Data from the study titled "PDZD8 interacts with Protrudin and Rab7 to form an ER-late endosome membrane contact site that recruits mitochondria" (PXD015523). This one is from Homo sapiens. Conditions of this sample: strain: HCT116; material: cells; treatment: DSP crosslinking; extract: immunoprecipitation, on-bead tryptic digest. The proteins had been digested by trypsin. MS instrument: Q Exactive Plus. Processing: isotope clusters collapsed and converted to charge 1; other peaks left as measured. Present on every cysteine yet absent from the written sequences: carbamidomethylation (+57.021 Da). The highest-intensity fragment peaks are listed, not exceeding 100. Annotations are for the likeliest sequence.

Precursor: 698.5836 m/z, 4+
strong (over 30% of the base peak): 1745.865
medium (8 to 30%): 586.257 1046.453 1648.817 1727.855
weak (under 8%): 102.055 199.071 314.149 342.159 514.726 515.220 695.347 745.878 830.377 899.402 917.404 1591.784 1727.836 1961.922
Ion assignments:
m/z 102.055: Imm-E
m/z 342.159: b7^2
m/z 514.726: b10-H2O^2
m/z 515.220: b5
m/z 586.257: b6
m/z 695.347: y13^2
m/z 745.878: y14^2
m/z 830.377: b8
m/z 899.402: b9-H2O
m/z 917.404: b9
m/z 1046.453: b10
m/z 1591.784: y15
m/z 1648.817: y16
m/z 1727.855: y17-H2O
m/z 1745.865: y17
m/z 1961.922: y19
Sequence: RGEGDAPFSEPGTTSTQRPSSPETATK, high
Explained intensity: 96%
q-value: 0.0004
Protein match: Serine/arginine repetitive matrix protein 2 (SRRM2, Q9UQ35)
Residues: 303-329
Species: Homo sapiens
Measured neutral mass: 2790.305 Da
Order taken from the database: R1-D5, S15-K27